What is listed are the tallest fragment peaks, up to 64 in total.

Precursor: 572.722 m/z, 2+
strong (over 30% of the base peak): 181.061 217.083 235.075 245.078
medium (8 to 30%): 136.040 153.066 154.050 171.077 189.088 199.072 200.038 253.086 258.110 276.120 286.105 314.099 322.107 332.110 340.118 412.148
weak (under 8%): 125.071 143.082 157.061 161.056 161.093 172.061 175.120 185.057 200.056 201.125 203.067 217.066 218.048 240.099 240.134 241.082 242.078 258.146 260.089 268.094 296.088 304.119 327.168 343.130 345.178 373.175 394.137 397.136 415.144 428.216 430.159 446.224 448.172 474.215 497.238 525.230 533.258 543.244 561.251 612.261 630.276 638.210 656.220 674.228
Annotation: internal DS-H2O 185.057, y2-CH4SO+ 189.088, internal LS 201.125, internal DS 203.067, a2+ 217.083, y2-H2O+ 235.075, internal SGL-H2O 240.134, internal DSG-H2O 242.078, b2+ 245.078, y2+ 253.086, internal SGL 258.146, internal DSG 260.089, y3-CH4SO+ 276.120, a3+ 304.119, b3-H2O+ 314.099, y3-H2O+ 322.107, b3+ 332.110, y3+ 340.118, internal SGLS 345.178, internal DSGL 373.175, b4-H2O+ 415.144, y5-CH4SO+ 446.224, y6-CH4SO+ 533.258, b7-H2O+ 674.228
Peptide matches:
* DESTDSGLSM[Oxidation]S	0.50
Observed mass: 1143.429 Da

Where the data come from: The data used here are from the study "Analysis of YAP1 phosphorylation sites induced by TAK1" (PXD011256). Sample source (organism): Homo sapiens. Sample conditions: strain: HEK293T; material: cells; genotype: Flag-YAP with HA-TAK1 kinase-dead overexpression; extract: anti-Flag immunoprecipitate (YAP). Cleaved with trypsin. Spectra from LTQ Orbitrap Elite, fragmentation method HCD.